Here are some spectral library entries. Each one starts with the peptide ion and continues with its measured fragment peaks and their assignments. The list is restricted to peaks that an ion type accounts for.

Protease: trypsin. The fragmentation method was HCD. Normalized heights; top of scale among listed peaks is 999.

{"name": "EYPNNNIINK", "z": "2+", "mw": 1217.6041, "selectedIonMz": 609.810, "peaks": [[129.103, 361, "y1-H2O"], [130.087, 112, "y1-NH3"], [136.076, 580, "imm Y"], [147.113, 321, "y1"], [212.103, 179, "int PN"], [261.156, 471, "y2"], [265.119, 968, "a2"], [374.239, 232, "y3"], [440.189, 253, "int PNNN"], [455.242, 233, "y8-NH3++"], [463.757, 999, "y8++"], [553.274, 323, "int PNNNI"], [666.360, 142, "int PNNNII"], [715.407, 177, "y6"], [829.456, 389, "y7"], [909.481, 101, "y8-NH3"], [926.505, 611, "y8"]]}
Confidence: 0.99

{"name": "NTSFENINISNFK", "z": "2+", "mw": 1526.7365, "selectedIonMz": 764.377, "peaks": [[188.104, 548, "a2"], [198.088, 253, "b2-H2O"], [216.098, 999, "b2"], [228.135, 276, "int NI"], [244.092, 309, "int EN"], [285.120, 265, "b3-H2O"], [294.182, 297, "y2"], [495.258, 784, "y4"], [722.380, 571, "y6"], [835.471, 351, "y7"], [949.508, 435, "y8"], [1078.563, 438, "y9"], [1225.624, 306, "y10"], [1312.670, 515, "y11"]]}
Confidence: 0.99